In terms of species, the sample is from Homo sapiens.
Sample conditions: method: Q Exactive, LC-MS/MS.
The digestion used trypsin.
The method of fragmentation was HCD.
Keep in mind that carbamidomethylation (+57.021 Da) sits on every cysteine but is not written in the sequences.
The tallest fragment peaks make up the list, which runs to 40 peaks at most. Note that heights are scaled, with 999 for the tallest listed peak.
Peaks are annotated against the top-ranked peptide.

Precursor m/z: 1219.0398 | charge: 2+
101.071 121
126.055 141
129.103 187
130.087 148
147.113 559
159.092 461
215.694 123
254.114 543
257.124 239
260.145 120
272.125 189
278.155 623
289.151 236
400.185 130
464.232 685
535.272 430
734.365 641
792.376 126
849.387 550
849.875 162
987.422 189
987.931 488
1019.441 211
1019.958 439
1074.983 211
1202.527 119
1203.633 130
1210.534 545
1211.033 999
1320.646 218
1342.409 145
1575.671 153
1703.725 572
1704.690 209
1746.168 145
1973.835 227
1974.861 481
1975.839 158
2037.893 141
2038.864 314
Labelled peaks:
* 147.113 = y1 +K
* 278.155 = y2 +M
* 464.232 = y3 +W
* 535.272 = y4 +A
* 734.365 = y6 +AQ
* 849.387 = y7 +D
* 1320.646 = y11
* 2037.893 = y17
* 1019.441 = y17^2+
* 272.125 = b2 +[+42.0106]-TQ
* 400.185 = b3 +Q
* 1703.725 = b14
* 1973.835 = b17 +AQA
* 987.422 = b17^2+
* 129.103 = y1-H2O
* 130.087 = y1-NH3
* 260.145 = y2-H2O
* 1074.983 = y18-NH3^2+
* 254.114 = b2-H2O
* 1210.534 = prec-NH3^2+
* 257.124 = QQ internal
* 101.071 = Q immonium
* 159.092 = W immonium
* 1211.033 = prec-NH3^2+ iso1
Shortlist: {"[+42.0106]-TQQPQDDFDRSVEDAQAWMK": 0.90}
Calculated monoisotopic mass: 2436.0652 Da; Precursor error: -0.1 ppm; Backbone bonds with an ion: 9 of 19; Stretches of unproven order: T1-Q2, P4-D9, R10-E13, A15-Q16